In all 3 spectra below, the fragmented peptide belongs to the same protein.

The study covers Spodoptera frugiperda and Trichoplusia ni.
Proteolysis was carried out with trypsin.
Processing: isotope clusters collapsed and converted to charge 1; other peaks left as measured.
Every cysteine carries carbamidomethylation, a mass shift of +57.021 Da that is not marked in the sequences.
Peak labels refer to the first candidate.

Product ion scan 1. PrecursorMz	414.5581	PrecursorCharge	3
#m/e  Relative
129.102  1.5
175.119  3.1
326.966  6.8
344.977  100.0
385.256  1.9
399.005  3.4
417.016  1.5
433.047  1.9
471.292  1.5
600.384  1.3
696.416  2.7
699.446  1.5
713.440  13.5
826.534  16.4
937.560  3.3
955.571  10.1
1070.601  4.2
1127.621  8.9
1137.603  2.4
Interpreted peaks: y1+ at 175.119 | y3+ at 385.256 | y6+ at 713.440 | y7+ at 826.534 | y8+ at 955.571 | y9+ at 1070.601 | y10+ at 1127.621 | y6-NH3+ at 696.416 | y8-H2O+ at 937.560
ID: NGDEITARPIR (secure)

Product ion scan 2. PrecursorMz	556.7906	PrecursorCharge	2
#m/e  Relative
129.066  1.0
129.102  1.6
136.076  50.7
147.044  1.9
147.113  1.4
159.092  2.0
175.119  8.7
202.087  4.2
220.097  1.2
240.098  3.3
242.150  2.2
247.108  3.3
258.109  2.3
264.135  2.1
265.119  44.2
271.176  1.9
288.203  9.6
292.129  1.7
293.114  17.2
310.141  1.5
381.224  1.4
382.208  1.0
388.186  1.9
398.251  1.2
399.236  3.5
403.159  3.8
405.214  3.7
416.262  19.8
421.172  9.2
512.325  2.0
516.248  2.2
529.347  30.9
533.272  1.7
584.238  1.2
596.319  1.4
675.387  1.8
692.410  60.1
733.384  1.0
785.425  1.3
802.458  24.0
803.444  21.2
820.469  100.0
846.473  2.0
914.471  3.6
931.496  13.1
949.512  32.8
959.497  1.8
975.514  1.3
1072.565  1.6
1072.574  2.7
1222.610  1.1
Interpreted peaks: y1+ at 175.119 | y2+ at 288.203 | y3+ at 416.262 | y4+ at 529.347 | y5+ at 692.410 | y6+ at 820.469 | y7+ at 949.512 | b2+ at 293.114 | b3+ at 421.172 | b4+ at 584.238 | y2-NH3+ at 271.176 | y3-H2O+ at 398.251 | y3-NH3+ at 399.236 | y4-NH3+ at 512.325 | y5-NH3+ at 675.387 | y6-NH3+ at 803.444 | y7-H2O+ at 931.496 | b3-H2O+ at 403.159 | a2+ at 265.119 | internal EQ-H2O at 240.098 | internal LQ at 242.150 | internal EQ at 258.109 | internal QY-CO at 264.135 | internal QY at 292.129 | internal QYL at 405.214 | internal QYLQ at 533.272 | Imm-Y at 136.076
ID: YEQYLQIR (secure)

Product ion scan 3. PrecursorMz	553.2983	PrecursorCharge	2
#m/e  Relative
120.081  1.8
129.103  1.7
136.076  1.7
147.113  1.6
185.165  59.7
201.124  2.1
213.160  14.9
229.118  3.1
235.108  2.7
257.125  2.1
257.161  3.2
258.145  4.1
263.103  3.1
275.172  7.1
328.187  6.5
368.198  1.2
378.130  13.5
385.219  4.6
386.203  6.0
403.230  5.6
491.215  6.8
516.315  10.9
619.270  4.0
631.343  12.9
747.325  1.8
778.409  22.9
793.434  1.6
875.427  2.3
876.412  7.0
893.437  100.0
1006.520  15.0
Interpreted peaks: y1+ at 147.113 | y2+ at 275.172 | y3+ at 403.230 | y4+ at 516.315 | y5+ at 631.343 | y6+ at 778.409 | y7+ at 893.437 | y8+ at 1006.520 | b2+ at 213.160 | b3+ at 328.187 | y1-H2O+ at 129.103 | y2-H2O+ at 257.161 | y2-NH3+ at 258.145 | y3-H2O+ at 385.219 | y3-NH3+ at 386.203 | y7-H2O+ at 875.427 | y7-NH3+ at 876.412 | a2+ at 185.165 | internal ID-CO at 201.124 | internal ID at 229.118 | internal DF-CO at 235.108 | internal QQ at 257.125 | internal DF at 263.103 | internal DFD at 378.130 | internal IDFD at 491.215 | Imm-F at 120.081
ID: VIDFDLQQK (secure)

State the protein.
Inositol-3-phosphate synthase (LOC113499177, A0A7E5W4A1, Trichoplusia ni).